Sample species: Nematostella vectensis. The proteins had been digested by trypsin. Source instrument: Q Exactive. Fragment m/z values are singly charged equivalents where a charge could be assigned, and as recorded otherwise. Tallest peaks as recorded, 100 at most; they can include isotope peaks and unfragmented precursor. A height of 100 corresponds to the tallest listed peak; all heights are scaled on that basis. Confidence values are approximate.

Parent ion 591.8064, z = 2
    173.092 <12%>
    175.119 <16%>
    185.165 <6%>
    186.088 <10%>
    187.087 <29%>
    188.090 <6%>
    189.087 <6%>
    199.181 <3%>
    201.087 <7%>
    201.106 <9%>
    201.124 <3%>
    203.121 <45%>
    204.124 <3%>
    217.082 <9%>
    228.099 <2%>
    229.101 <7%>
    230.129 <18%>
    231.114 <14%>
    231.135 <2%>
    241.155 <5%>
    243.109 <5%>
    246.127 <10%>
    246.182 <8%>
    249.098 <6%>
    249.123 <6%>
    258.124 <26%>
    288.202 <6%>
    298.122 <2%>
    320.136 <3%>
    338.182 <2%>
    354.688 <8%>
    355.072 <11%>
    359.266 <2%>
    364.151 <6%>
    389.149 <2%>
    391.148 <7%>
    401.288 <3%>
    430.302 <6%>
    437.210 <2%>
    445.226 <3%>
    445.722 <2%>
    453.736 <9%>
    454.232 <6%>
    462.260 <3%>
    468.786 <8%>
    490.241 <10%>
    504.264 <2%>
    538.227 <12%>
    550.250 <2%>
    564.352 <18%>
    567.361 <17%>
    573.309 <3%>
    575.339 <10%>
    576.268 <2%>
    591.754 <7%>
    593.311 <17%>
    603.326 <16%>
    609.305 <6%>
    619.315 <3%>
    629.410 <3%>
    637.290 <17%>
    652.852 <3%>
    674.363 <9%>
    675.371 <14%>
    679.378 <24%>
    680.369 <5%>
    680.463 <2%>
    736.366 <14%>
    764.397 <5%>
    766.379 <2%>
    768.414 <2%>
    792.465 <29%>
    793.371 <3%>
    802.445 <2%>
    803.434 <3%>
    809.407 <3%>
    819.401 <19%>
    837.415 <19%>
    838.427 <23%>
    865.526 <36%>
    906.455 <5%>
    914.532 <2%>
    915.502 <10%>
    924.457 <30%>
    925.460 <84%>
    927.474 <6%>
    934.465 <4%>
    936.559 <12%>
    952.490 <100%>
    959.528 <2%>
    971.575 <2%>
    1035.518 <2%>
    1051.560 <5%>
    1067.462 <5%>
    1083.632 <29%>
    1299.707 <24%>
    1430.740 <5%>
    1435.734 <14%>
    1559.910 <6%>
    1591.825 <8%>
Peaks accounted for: y7 at 952.490, a2 at 203.121, y6 at 792.465, y5 at 679.378, y4 at 564.352, y1 at 175.119, b2 at 231.114, b3 at 391.148, y2 at 288.202, y8 at 1051.560, a2 isotope at 204.124, y3 at 401.288, int C[Carbamidomethyl]LD at 389.149
Proposed peptides:
1) MVC[Carbamidomethyl]LDYIIR (prob. 99%)
Mods: carbamidomethylation on C3
Chemical formula: C52H87N13O14S2
Calculated monoisotopic mass: 1181.5937 Da
Precursor error: +3.9 ppm
Matched intensity: 25%
Source protein: Phosphatidylinositol 4-kinase type 2 (NEMVEDRAFT_v1g123184, A7SM03)
Position in protein: 206-214
Observed mass: 1181.598 Da
Order taken from the database: none